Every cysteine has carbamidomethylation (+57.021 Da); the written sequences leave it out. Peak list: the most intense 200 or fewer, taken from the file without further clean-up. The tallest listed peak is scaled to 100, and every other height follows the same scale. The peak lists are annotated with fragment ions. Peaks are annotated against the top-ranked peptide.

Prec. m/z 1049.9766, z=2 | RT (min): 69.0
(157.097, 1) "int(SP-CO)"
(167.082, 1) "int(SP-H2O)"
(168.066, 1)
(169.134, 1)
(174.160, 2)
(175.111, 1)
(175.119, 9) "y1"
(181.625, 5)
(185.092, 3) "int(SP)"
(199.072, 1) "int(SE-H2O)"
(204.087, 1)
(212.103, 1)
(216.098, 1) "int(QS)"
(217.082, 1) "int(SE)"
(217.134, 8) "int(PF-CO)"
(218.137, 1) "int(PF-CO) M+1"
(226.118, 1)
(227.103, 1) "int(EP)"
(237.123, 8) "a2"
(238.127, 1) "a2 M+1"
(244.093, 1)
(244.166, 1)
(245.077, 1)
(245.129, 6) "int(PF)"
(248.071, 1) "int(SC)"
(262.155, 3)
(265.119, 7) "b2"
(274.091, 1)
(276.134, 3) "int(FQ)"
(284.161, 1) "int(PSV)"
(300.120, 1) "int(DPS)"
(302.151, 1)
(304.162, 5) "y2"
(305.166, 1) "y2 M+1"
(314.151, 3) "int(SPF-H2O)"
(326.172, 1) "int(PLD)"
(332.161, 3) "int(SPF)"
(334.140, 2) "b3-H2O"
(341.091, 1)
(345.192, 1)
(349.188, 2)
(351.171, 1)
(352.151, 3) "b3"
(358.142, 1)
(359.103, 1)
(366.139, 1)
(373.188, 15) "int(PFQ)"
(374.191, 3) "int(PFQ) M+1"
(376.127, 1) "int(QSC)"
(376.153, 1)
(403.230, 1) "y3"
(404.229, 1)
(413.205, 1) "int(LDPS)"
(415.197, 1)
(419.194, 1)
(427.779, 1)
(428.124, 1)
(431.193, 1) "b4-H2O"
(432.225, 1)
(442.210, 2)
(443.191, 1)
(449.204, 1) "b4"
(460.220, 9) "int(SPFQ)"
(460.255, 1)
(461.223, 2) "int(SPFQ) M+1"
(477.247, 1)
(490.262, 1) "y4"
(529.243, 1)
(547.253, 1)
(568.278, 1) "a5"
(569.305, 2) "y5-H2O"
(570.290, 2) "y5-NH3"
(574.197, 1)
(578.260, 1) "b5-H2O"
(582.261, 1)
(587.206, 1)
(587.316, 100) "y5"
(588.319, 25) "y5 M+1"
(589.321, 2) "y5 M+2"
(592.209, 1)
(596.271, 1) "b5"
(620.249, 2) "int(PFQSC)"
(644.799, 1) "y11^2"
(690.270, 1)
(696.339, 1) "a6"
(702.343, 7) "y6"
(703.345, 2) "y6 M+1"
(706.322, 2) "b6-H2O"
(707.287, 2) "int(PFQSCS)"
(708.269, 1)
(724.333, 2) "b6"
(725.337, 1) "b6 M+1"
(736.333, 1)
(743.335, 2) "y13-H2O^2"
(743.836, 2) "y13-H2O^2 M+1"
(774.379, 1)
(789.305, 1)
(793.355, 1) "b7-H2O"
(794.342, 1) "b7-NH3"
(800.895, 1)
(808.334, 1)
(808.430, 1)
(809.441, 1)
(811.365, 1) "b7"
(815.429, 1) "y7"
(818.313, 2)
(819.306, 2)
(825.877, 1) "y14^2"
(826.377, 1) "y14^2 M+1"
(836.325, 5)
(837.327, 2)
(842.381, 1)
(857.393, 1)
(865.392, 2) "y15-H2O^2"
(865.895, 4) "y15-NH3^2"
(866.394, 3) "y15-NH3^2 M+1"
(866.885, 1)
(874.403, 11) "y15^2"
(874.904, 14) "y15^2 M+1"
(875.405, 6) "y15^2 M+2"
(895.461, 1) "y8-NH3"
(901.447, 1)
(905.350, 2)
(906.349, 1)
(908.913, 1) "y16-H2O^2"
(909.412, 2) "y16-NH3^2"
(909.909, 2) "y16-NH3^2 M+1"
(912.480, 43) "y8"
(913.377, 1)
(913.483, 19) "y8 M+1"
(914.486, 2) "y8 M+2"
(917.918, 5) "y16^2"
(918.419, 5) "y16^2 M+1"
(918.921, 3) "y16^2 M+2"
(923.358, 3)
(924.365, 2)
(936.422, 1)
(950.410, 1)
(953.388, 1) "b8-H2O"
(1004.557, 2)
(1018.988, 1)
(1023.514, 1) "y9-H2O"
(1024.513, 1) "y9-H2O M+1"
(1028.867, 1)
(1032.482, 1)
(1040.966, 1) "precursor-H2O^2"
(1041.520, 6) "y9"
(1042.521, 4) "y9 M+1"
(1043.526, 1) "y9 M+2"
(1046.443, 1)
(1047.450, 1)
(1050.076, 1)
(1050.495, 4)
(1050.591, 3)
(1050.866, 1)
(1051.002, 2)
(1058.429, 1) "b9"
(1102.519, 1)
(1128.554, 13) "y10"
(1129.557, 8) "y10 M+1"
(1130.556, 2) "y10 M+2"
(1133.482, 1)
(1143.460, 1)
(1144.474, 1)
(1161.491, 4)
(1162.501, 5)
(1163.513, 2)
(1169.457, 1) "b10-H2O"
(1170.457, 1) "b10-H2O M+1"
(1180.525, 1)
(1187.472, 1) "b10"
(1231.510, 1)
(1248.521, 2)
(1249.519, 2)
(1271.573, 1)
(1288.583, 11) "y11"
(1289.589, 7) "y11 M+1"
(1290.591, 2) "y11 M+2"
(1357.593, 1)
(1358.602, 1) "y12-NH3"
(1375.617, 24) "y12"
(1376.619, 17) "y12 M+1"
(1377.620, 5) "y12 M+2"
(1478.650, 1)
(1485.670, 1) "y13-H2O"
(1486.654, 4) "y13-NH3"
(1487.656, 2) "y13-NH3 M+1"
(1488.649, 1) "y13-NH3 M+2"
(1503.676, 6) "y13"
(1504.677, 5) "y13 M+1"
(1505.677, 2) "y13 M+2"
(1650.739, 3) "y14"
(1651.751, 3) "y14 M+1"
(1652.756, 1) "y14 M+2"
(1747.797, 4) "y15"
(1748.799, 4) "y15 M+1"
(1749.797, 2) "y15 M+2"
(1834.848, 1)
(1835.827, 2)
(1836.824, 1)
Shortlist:
* TYSPFQSCSEPLDPSVER - almost certain
Modifications: only the fixed ones | Molecular formula: C90H135N23O33S | Monoisotopic mass: 2097.9313 Da | Precursor error: +3.5 ppm | Backbone bonds with an ion: 16 of 17 | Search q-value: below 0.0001 | Neutral mass: 2097.939 Da | Order not shown by the fragments: T1-Y2

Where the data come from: organism=Cricetulus griseus. The sample: strain: CHO-K1GS (non-antibody producing); material: cell pellet; medium: CD FortiCHO with 4 mM L-glutamine; treatment: cycloheximide before harvest; dose: 100 µg/ml for 5 min; time: 96 h (exponential phase). Digestion: trypsin. Precursors were fragmented using HCD; instrument: Orbitrap Eclipse.